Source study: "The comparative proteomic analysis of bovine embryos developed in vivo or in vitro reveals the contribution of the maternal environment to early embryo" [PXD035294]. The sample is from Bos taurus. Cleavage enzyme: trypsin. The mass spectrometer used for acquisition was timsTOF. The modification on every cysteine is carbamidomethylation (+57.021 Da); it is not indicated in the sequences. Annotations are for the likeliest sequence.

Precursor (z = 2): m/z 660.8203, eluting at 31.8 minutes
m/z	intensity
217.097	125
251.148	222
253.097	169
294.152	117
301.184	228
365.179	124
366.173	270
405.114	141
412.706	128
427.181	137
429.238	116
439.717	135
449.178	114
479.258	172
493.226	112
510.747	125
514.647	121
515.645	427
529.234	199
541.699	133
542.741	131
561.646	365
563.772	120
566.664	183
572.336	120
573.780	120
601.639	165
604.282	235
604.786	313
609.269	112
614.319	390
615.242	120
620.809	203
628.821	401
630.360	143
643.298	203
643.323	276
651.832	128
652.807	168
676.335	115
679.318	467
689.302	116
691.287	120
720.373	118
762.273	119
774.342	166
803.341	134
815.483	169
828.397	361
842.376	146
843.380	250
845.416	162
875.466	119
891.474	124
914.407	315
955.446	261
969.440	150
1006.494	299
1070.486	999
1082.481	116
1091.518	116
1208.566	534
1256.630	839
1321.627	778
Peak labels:
365.179 → y3
679.318 → y5
842.376 → y6
1070.486 → y8
604.282 → y9^2+
251.148 → b2
366.173 → b3
479.258 → b4
828.397 → b6
301.184 → y3-64
1006.494 → y8-64
628.821 → prec-64^2+
529.234 → HDLY internal
604.786 → y9^2+ isotope
Rank 1: LHDLYWQAM[+15.9949]K, probability 99%
Elemental formula: C61H89N15O16S | Protein match: MYB binding protein 1a (MYBBP1A, E1BKX3) | Location: 1148-1157 | Protein's organism: Bos taurus